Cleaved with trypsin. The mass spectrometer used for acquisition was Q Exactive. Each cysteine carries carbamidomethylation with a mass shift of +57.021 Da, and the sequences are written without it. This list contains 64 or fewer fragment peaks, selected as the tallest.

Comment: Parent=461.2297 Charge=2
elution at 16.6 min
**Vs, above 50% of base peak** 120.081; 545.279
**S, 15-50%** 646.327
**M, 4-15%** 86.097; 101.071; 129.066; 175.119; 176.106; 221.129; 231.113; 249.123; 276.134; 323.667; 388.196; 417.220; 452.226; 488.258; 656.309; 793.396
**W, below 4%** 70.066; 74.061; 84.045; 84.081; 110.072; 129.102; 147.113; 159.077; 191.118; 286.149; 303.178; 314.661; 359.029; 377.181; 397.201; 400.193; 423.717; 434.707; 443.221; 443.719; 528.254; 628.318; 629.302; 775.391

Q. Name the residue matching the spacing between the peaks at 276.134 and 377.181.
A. The gap amounts to 101.047; the matching residue is threonine (T) at residue mass 101.048.

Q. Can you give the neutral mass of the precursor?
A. 920.445 Da, which is the difference m/z − 1.00728 multiplied by 2.

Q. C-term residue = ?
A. Arginine, R.

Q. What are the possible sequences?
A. {"GAFTGANQR": 0.99}

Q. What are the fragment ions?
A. imm(F) (120.081), y5 (545.279), y6 (646.327), internal FT-CO (221.129), y7-H2O^2 (388.196), a2 (101.071), internal FT (249.123), b2 (129.066), y4 (488.258), b3 (276.134), y7 (793.396), y3 (417.220), y1 (175.119), prec-H2O^2 (452.226), internal FT-H2O (231.113), y6^2 (323.667), y7-H2O (775.391), b4 (377.181), y6-H2O (628.318), y8-H2O^2 (423.717), y2 (303.178), y6-H2O^2 (314.661), y7^2 (397.201), internal TG (159.077), y3-NH3 (400.193), y6-NH3 (629.302), y5-NH3 (528.254), imm(T) (74.061), imm(Q-NH3) (84.045), y2-NH3 (286.149)

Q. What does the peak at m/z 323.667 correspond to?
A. Ion y6^2 is the peak at m/z 323.667: the last 6 residues (TGANQR), charge 2+.

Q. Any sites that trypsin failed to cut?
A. The peptide contains none.

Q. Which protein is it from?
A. DNA-binding transcriptional regulator NtrC (ntrC, A0A9W6GUW6, Methylocystis echinoides), residues 214 to 222; number of other genes with the same peptide: 1.

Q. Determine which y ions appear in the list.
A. y1, y2, y3, y4, y5, y6 and y7.